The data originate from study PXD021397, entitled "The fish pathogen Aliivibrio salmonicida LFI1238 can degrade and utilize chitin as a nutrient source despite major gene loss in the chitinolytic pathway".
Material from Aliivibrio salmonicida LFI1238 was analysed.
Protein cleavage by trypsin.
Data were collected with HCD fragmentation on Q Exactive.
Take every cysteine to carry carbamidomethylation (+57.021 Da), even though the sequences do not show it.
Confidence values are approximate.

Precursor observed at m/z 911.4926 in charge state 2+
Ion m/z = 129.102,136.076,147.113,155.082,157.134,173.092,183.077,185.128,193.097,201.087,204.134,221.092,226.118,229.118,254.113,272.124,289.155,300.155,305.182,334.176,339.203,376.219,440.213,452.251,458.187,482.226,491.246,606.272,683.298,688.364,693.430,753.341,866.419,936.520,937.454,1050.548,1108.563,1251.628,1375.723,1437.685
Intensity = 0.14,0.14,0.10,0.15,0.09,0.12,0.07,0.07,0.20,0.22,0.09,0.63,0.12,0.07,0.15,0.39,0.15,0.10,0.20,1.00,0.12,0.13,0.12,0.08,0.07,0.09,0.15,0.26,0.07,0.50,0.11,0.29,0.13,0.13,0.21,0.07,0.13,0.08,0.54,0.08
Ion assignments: {"y(1)": 147.113, "y(3)": 305.182, "y(4)": 452.251, "y(6)": 693.430, "y(9)": 936.520, "y(11)": 1108.563, "y(14)": 1375.723, "y(14)(2+)": 688.364, "b(2)": 221.092, "b(3)": 334.176, "y(1)-18": 129.102, "a(2)": 193.097, "int. PG": 155.082, "int. PGLGD": 440.213, "imm Y": 136.076}
First choice: GYIIPGLGDAGDKIFGTK - 99%
Modifications: none | Formula: C84H132N20O25 | Monoisotopic mass: 1820.9672 Da | Precursor mass error: +1.9 ppm | Matched intensity: 55% | Bond coverage: 9 of 17 | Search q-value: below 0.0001 | Taxon: Aliivibrio salmonicida | Precursor neutral mass: 1820.971 Da | Order not fixed by the main ion series: G1-Y2, P5-L7, G8-D9, A10-D12, K13-I14, G16-T17